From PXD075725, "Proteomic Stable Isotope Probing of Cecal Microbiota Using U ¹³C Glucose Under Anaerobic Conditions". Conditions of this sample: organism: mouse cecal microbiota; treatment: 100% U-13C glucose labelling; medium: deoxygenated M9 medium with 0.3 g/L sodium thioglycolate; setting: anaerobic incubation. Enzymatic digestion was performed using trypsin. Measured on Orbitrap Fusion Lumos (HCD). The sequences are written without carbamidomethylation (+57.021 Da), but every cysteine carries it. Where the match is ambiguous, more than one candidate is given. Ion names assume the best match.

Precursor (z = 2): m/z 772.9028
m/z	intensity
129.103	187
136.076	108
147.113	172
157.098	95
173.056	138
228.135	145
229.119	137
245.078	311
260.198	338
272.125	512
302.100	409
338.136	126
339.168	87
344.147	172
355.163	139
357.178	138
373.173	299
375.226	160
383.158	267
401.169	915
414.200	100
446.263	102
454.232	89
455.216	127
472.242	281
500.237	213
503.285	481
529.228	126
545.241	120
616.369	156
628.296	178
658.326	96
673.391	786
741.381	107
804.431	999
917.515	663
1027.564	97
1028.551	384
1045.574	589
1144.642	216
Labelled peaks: y1 = 147.113; y2 = 260.198; y3 = 375.226; y4 = 446.263; y5 = 503.285; y6 = 616.369; y7 = 673.391; y8 = 804.431; y9 = 917.515; y10 = 1045.574; y11 = 1144.642; b2 = 157.098; b3 = 272.125; b4 = 401.169; b5 = 500.237; b6 = 628.296; b7 = 741.381; y10-H2O = 1027.564; y10-NH3 = 1028.551; b4-H2O = 383.158; a2 = 129.103; a4 = 373.173; a5 = 472.242; GD internal = 173.056; VQ internal = 228.135; EV internal = 229.119; DE internal = 245.078; GDE internal = 302.100; EVQ-H2O internal = 339.168; DEV internal = 344.147; EVQ internal = 357.178
Putative peptide: VGDEVQIMGLGADLK
Confidence in the match: 99%
Other candidates: none
Elemental formula: C66H113N17O23S
Theoretical neutral mass: 1543.7916 Da
Precursor mass error: -0.4 ppm
Cleavages seen: 13 of 14
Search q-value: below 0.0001
Observed mass: 1543.791 Da
Stretches of unproven order: V1-G2